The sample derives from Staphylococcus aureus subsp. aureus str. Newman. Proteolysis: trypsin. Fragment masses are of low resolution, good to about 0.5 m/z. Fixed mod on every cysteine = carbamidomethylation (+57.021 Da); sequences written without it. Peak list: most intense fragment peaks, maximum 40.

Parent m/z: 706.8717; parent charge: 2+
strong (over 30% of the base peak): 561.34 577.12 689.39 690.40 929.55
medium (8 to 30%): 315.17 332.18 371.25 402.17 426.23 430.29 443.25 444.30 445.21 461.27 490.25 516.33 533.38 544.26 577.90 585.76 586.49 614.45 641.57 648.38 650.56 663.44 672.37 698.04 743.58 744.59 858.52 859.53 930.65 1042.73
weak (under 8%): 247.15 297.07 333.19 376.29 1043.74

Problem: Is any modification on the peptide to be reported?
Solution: No, nothing to report.

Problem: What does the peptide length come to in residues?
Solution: Length: 13 residues.

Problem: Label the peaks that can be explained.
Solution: 297.07 is y3-H2O, 315.17 is y3, 371.25 is b3, 443.25 is y4, 577.12 is y11-H2O++, 614.45 is y6, 650.56 is y12++, 698.04 is p-H2O++, 743.58 is y7, 744.59 is y7 isotope, 858.52 is y8, 859.53 is y8 isotope, 929.55 is y9, 930.65 is y9 isotope, 1042.73 is y10, 1043.74 is y10 isotope

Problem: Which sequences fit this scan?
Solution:
* IEQLADEGNKPAK, probability 99%